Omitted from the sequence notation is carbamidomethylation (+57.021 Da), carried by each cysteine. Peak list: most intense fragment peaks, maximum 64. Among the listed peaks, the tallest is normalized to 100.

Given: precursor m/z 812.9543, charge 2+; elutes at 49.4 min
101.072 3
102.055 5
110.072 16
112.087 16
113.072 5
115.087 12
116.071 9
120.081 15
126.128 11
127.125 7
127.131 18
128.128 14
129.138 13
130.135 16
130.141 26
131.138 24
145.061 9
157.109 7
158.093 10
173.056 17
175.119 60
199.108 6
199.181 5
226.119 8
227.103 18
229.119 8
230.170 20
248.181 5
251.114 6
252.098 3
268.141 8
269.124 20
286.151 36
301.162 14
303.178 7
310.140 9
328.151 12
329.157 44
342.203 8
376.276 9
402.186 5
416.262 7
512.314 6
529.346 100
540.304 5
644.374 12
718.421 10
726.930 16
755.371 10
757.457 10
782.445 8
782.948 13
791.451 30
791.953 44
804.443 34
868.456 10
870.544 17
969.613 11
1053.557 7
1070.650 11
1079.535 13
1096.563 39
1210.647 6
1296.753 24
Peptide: [Carbamyl]-ERPETVLIDLIQR, probability 0.99
PTMs: carbamylation on the N-terminus
Formula: C70H121N21O23
From protein: Serine/threonine-protein kinase TAO1 (TAOK1, Q7L7X3)
Location: 284-296
Species: Homo sapiens
Order not shown by the fragments: P3-E4
Explained peaks: 175.119 [y1], 303.178 [y2], 416.262 [y3], 529.346 [y4], 644.374 [y5], 757.457 [y6], 870.544 [y7], 969.613 [y8], 1070.650 [y9], 1296.753 [y11], 726.930 [y12++], 173.056 [b1], 329.157 [b2], 755.371 [b6], 868.456 [b7], 1096.563 [b9], 157.109 [y1-H2O], 158.093 [y1-NH3], 286.151 [y2-NH3], 512.314 [y4-NH3], 718.421 [y12-NH3++], 1079.535 [b9-NH3], 145.061 [a1], 301.162 [a2], 804.443 [parent-NH3++], 199.108 [int(PE-CO)], 227.103 [int(PE)], 229.119 [int(ID)], 310.140 [int(PET-H2O)], 328.151 [int(PET)], 342.203 [int(LID)], 540.304 [int(PETVL)], 101.072 [imm. Q], 102.055 [imm. E], 112.087 [imm. R-NH3]

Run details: Species: Homo sapiens. Recorded for this sample: strain: U1810; material: lung cancer cell line cells; time: 32 h after transfection; method: TMT-10plex, HiRIEF, Q Exactive. Proteolytic enzyme: trypsin. The peptide ions were fragmented by HCD.